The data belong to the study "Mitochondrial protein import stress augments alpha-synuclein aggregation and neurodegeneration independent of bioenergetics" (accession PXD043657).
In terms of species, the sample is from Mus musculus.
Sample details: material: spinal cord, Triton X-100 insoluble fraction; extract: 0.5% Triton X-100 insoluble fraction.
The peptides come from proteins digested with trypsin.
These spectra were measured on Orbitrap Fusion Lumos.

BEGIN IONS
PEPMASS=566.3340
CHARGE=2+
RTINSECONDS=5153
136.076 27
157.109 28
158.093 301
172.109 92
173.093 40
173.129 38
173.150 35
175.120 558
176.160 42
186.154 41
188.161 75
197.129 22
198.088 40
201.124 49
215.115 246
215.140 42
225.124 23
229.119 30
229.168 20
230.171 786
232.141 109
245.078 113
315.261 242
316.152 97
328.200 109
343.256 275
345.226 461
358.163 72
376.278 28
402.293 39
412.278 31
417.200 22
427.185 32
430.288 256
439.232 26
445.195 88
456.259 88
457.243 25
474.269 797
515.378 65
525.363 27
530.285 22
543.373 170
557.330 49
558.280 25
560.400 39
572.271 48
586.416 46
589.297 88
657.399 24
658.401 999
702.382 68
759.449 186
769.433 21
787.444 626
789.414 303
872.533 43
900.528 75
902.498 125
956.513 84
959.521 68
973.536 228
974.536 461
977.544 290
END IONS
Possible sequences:
1. [TMT6plex]-LSLDELGR, 99%
Cleavages seen: 7 of 7
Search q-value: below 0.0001
Precursor neutral mass: 1130.653 Da
Order not shown by the fragments: none
Fragment ions:
- 658.401: b4
- 474.269: y4
- 230.171: intact tag
- 787.444: b5
- 175.120: y1
- 345.226: y3
- 789.414: y7
- 158.093: y1-NH3
- 343.256: b1
- 430.288: b2
- 215.115: y2-NH3
- 315.261: a1
- 759.449: a5
- 543.373: b3
- 245.078: internal-DE
- 328.200: y3-NH3
- 232.141: y2
- 316.152: internal-SLD
- 589.297: y5
- 445.195: internal-SLDE
- 456.259: y4-H2O
- 900.528: b6
- 358.163: internal-LDE
- 702.382: y6
- 515.378: a3
- 201.124: internal-SL
- 557.330: precursor-H2O^2+
- 572.271: y5-NH3
- 872.533: a6
- 402.293: a2
- 173.129: internal-SL-CO
- 412.278: b2-H2O
- 229.119: internal-LD
- 157.109: y1-H2O
- 525.363: b3-H2O
- 457.243: y4-NH3
- 769.433: b5-H2O